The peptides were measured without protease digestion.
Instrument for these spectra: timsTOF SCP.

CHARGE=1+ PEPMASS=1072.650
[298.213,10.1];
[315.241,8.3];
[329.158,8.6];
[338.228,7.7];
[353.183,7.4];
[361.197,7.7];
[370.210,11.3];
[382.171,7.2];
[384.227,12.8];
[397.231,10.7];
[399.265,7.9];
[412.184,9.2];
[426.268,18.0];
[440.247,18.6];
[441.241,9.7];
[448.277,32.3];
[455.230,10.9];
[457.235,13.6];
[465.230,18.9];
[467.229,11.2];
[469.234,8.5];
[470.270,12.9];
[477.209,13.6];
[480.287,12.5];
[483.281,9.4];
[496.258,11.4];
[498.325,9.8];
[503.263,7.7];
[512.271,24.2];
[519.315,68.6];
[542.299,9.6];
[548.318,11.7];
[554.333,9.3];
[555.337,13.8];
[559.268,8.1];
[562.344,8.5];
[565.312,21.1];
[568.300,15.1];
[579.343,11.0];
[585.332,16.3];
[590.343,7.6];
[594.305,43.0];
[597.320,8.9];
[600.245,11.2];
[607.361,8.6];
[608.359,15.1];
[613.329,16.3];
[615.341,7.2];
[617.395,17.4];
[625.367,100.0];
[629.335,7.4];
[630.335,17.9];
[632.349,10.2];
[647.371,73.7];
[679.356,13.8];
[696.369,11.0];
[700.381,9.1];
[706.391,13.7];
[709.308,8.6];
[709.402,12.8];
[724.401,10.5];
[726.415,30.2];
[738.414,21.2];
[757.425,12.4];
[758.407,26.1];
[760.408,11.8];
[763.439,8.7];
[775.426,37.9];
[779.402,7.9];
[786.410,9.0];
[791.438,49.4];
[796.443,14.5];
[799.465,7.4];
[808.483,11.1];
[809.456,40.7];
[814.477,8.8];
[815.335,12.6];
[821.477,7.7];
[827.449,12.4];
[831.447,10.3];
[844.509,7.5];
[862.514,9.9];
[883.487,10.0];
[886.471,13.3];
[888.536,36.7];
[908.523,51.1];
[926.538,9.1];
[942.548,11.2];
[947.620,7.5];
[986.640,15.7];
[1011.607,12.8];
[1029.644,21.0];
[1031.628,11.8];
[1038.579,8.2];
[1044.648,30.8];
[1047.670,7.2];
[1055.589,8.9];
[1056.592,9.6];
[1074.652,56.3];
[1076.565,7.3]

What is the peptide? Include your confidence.
ALIQQATTVK
Probability: 0.99

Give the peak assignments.
y4: 448.277
y5: 519.315
y6: 647.371
y7: 775.426
y8: 888.536
b3: 298.213
b4: 426.268
b5: 554.333
b6: 625.367
b7: 726.415
b8: 827.449
b9: 926.538
y6-NH3: 630.335
y7-H2O: 757.425
y7-NH3: 758.407
b6-H2O: 607.361
b7-NH3: 709.402
b8-H2O: 809.456
b9-H2O: 908.523
a8: 799.465
parent-NH3: 1055.589
internal-IQQ: 370.210
internal-IQQA: 441.241
parent-NH3+i: 1056.592

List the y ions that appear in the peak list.
y4, y5, y6, y7 and y8.